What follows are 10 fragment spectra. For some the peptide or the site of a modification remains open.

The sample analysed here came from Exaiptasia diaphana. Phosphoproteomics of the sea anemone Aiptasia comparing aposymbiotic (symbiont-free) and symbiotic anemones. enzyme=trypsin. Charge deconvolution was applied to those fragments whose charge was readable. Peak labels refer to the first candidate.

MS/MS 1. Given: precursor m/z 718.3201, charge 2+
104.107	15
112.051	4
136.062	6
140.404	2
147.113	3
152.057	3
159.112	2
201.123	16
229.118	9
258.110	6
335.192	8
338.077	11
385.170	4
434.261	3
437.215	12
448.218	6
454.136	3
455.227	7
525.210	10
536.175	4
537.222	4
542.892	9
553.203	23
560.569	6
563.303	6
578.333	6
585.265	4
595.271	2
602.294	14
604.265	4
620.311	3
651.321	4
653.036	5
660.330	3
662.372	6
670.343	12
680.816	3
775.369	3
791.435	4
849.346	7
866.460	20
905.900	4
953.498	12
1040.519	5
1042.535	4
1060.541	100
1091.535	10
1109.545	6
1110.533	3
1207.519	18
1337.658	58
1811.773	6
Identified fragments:
147.113 y1 +K
335.192 y3 +TS
434.261 y4 +V
563.303 y5 +E
662.372 y6 +V
866.460 y8 +GF
953.498 y9 +S
1040.519 y10 +S
1207.519 y11 +S[Phospho]
604.265 y11++
229.118 b2 +DI
791.435 y7-H2O
1109.545 y11-H3PO4
385.170 b4-H3PO4
775.369 b8-H3PO4
201.123 a2
Interpretation: DIS[Phospho]SSGFVEVTSK, probable
Modifications: phosphorylation on S3
Observed mass: 1434.626 Da
Termini: one end was not made by the enzyme

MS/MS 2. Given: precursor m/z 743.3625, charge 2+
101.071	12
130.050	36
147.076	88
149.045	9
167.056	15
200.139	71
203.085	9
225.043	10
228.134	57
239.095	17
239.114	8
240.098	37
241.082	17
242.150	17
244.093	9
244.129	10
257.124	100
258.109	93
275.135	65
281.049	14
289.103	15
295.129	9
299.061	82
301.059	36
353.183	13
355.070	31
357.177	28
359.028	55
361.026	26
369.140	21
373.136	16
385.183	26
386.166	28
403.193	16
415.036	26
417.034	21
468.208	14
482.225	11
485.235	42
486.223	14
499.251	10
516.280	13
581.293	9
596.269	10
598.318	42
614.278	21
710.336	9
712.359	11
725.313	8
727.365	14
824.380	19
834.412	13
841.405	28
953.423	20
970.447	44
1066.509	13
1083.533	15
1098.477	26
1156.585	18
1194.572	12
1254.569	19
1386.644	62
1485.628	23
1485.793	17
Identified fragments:
147.076 y1 +Q
275.135 y2 +Q
403.193 y3 +Q
516.280 y4 +L
228.134 b2 +NI
357.177 b3 +E
485.235 b4 +Q
598.318 b5 +L
712.359 b6 +N
841.405 b7 +E
970.447 b8 +E
1083.533 b9 +L
130.050 y1-NH3
257.124 y2-H2O
258.109 y2-NH3
385.183 y3-H2O
386.166 y3-NH3
499.251 y4-NH3
468.208 b4-NH3
581.293 b5-NH3
824.380 b7-NH3
953.423 b8-NH3
1066.509 b9-NH3
1194.572 b10-NH3
200.139 a2
242.150 int(QL)
244.093 int(NE)
373.136 int(NEE)
486.223 int(LNEE)
101.071 Imm-Q
Interpretation: NIEQLNEELQQQ, secure
Modifications: none
Observed mass: 1484.710 Da
Termini: one end was not made by the enzyme

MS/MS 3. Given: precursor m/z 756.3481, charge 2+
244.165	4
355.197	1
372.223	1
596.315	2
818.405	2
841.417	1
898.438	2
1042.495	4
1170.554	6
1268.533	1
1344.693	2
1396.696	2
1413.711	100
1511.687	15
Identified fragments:
244.165 y2 +PK
372.223 y3 +Q
818.405 y7
1344.693 y11
1268.533 b10
355.197 y3-NH3
596.315 b5-H3PO4
1042.495 b9-H3PO4
1170.554 b10-H3PO4
1511.687 precursor
Interpretation: S[Phospho]REQLPAYDQPK, probable
Modifications: phosphorylation on S1
Protein: G-protein coupled receptors family 1 profile domain-containing protein (A0A913X7H3)
Observed mass: 1510.682 Da
Termini: one end was not made by the enzyme

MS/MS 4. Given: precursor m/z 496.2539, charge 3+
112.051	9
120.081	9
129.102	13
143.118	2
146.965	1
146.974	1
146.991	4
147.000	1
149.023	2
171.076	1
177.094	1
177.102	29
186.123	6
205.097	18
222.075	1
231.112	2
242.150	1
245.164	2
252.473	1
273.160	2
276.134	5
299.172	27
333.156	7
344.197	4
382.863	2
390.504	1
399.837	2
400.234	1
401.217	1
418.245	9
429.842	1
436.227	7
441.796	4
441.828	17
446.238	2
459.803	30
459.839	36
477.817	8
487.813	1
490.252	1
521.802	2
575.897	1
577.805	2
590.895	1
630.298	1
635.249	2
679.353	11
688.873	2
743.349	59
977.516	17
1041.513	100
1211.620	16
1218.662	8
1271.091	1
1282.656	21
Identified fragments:
630.298 y6
743.349 y7 +P[Oxidation]
436.227 y8++ +K
1041.513 y10 +P[Oxidation]G
577.805 y11++ +L
1211.620 y12 +G
1282.656 y13 +A
205.097 b2 +GF
276.134 b3 +A
333.156 b4 +G
446.238 b5 +L
679.353 y7-CH4SO
977.516 y10-CH4SO
1218.662 y13-CH4SO
177.102 a2
418.245 a5
490.252 precursor-H2O+++
171.076 int(P[Oxidation]G)
186.123 int(GK)
242.150 int(KP[Oxidation])
299.172 int(P[Oxidation]GK)
120.081 Imm-F
Interpretation: GFAGLP[Oxidation]GKP[Oxidation]GPM[Oxidation]GPR, uncertain; alternatively GFAGLP[Oxidation]GKP[Oxidation]GP[Oxidation]MGPR, outside chance; alternatively GFAGLP[Oxidation]GKP[Oxidation]GPMGP[Oxidation]R, outside chance
Observed mass: 1485.740 Da

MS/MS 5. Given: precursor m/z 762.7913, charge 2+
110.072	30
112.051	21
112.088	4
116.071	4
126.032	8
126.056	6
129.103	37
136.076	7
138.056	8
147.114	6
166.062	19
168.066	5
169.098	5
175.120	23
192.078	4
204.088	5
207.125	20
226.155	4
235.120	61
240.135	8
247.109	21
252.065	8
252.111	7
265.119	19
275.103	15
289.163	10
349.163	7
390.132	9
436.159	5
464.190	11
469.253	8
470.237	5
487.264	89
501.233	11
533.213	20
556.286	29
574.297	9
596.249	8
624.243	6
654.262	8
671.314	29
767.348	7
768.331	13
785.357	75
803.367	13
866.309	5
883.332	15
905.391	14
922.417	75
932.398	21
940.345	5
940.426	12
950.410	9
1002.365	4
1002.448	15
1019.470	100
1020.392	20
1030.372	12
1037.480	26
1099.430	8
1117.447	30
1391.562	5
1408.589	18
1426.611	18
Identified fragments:
175.120 y1 +R
289.163 y2 +N
487.264 y4 +PT
654.262 y5 +S[Phospho]
883.332 y7 +ND
1020.392 y8 +H
1117.447 y9 +P
469.253 y4-H2O
470.237 y4-NH3
556.286 y5-H3PO4
671.314 y6-H3PO4
785.357 y7-H3PO4
866.309 y7-NH3
922.417 y8-H3PO4
1019.470 y9-H3PO4
1099.430 y9-H2O
275.103 b2-H2O
390.132 b3-H2O
624.243 b5-H2O
940.345 b8-H3PO4
265.119 a2
207.125 int(PH-CO)
235.120 int(PH)
252.111 int(HN)
349.163 int(PHN)
464.190 int(DPHN)
110.072 Imm-H
112.088 Imm-R-NH3
136.076 Imm-Y
Interpretation: EYDPHNDS[Phospho]PTNR, secure
Modifications: phosphorylation on S8
Protein: Tight junction protein ZO-1-like (A0A913X555)
Observed mass: 1523.568 Da
Termini: one end was not made by the enzyme

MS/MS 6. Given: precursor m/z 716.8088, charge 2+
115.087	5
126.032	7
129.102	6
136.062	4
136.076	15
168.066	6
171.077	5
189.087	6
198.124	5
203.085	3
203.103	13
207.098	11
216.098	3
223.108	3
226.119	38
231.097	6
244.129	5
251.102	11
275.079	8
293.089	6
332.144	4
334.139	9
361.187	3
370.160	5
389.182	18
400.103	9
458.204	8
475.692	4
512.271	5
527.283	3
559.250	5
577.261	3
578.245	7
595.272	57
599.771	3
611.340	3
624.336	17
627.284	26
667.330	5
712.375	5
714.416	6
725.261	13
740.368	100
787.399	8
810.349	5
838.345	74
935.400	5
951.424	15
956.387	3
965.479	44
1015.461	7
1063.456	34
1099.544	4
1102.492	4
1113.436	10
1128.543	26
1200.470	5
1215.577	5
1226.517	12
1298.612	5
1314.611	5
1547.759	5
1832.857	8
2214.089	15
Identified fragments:
207.098 y2 +ST
370.160 y3 +Y
595.272 y5 +PQ
725.261 b6
838.345 b7 +I
935.400 b8 +P
1063.456 b9 +Q
1226.517 b10 +Y
189.087 y2-H2O
577.261 y5-H2O
578.245 y5-NH3
627.284 b6-H3PO4
740.368 b7-H3PO4
965.479 b9-H3PO4
1128.543 b10-H3PO4
1215.577 b11-H3PO4
810.349 a7
198.124 int(PQ-CO)
223.108 int(YS-CO)
226.119 int(PQ)
251.102 int(YS)
389.182 int(PQY)
136.076 Imm-Y
Interpretation: TGS[Phospho]RQDIPQYST, favoured; alternatively T[Phospho]GSRQDIPQYST, outside chance
Protein: G-protein coupled receptors family 1 profile domain-containing protein (A0A913X7H3)
Observed mass: 1431.603 Da

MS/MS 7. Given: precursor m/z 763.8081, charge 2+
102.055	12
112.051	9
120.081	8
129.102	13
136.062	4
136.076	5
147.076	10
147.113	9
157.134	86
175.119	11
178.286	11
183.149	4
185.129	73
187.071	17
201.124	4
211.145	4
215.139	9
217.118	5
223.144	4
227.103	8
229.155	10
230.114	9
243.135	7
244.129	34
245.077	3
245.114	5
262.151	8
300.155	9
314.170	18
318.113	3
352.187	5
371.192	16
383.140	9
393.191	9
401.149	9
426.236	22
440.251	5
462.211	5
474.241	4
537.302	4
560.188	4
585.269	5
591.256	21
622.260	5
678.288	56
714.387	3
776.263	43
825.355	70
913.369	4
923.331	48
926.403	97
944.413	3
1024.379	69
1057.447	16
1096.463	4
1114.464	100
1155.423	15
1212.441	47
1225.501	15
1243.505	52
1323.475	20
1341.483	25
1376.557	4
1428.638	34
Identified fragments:
175.119 y1 +R
262.151 y2 +S
393.191 y3 +M
560.188 y4 +S[Phospho]
776.263 y6 +SE
923.331 y7 +F
1024.379 y8 +T
1155.423 y9 +M
1212.441 y10 +G
1341.483 y11 +E
185.129 b2 +AL
314.170 b3 +E
371.192 b4 +G
462.211 y4-H3PO4
591.256 y5-H3PO4
678.288 y6-H3PO4
825.355 y7-H3PO4
926.403 y8-H3PO4
1057.447 y9-H3PO4
1114.464 y10-H3PO4
1243.505 y11-H3PO4
1323.475 y11-H2O
622.260 y11-H3PO4++
585.269 b6-H2O
157.134 a2
187.071 int(EG)
215.139 int(LE-CO)
243.135 int(LE)
300.155 int(LEG)
318.113 int(EGM)
102.055 Imm-E
120.081 Imm-F
Interpretation: ALEGMTFSES[Phospho]MSR at M+1, secure
Modifications: phosphorylation on S10
Protein: Adenosylhomocysteinase (A0A913XTJ5)
Observed mass: 1525.602 Da (M+1 peak)

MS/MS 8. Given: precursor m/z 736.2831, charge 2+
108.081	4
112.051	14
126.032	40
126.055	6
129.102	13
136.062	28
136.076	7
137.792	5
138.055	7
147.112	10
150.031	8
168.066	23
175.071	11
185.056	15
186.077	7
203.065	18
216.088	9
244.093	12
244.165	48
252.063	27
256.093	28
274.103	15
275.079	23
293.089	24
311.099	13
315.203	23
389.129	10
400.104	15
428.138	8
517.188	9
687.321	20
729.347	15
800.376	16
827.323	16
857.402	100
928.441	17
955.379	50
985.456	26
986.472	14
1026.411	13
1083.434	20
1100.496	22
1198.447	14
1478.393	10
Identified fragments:
147.112 y1 +K
244.165 y2 +P
315.203 y3 +A
827.323 y7
955.379 y9 +GA
1026.411 y10 +A
1083.434 y11 +G
203.065 b2 +DS
274.103 b3 +A
389.129 b4 +D
517.188 b6 +GA
129.102 y1-H2O
729.347 y7-H3PO4
800.376 y8-H3PO4
857.402 y9-H3PO4
928.441 y10-H3PO4
985.456 y11-H3PO4
185.056 b2-H2O
256.093 b3-H2O
428.138 b5-H2O
175.071 a2
244.093 int(ADG)
Interpretation: DSADGAGAS[Phospho]DTEAPK, favoured; alternatively DSADGAGASDT[Phospho]EAPK, outside chance
Protein: non-specific serine/threonine protein kinase (A0A913YCT5)
Observed mass: 1470.552 Da

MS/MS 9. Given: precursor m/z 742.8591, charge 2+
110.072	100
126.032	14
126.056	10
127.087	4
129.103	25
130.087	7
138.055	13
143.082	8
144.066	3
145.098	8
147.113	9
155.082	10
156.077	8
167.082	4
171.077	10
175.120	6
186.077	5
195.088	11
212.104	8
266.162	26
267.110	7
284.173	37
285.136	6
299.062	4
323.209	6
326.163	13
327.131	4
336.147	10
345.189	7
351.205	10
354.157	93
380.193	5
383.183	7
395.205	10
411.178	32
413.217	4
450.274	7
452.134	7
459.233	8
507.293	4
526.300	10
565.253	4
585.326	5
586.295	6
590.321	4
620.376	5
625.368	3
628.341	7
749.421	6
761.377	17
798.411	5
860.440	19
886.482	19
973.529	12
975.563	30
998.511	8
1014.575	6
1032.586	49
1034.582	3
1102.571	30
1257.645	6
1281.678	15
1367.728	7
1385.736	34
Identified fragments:
147.113 y1 +K
284.173 y2 +H
413.217 y3 +E
526.300 y4 +L
625.368 y5 +V
975.563 y9
1032.586 y10 +G
585.326 y11++ +H
452.134 b3 +S[Phospho]FH
129.103 y1-H2O
130.087 y1-NH3
266.162 y2-H2O
395.205 y3-H2O
1014.575 y10-H2O
354.157 b3-H3PO4
411.178 b4-H3PO4
565.253 b6-H3PO4
761.377 b8-H3PO4
860.440 b9-H3PO4
973.529 b10-H3PO4
1102.571 b11-H3PO4
127.087 int(GP-CO)
155.082 int(GP)
195.088 int(HG)
212.104 int(GPG)
267.110 int(EH)
285.136 int(FH)
351.205 int(PGPV)
380.193 int(LEH)
450.274 int(PGPVV)
110.072 Imm-H
Interpretation: S[Phospho]FHGPGPVVLEHK at M+1, secure
Modifications: phosphorylation on S1
Protein: Uncharacterized protein (A0A913XAZ0)
Observed mass: 1483.704 Da (M+1 peak)

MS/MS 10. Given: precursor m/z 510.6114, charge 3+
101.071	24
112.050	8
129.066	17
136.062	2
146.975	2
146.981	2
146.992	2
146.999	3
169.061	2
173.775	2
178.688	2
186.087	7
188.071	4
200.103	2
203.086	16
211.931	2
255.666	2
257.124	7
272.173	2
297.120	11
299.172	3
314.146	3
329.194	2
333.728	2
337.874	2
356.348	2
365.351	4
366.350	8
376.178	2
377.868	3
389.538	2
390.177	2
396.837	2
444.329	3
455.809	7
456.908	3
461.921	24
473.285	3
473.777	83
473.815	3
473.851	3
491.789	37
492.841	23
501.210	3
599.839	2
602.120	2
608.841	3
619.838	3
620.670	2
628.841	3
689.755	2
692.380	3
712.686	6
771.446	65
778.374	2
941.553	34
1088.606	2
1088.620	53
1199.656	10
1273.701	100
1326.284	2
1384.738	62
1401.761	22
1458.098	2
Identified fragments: -
Interpretation: no confident match
Observed mass: 1528.812 Da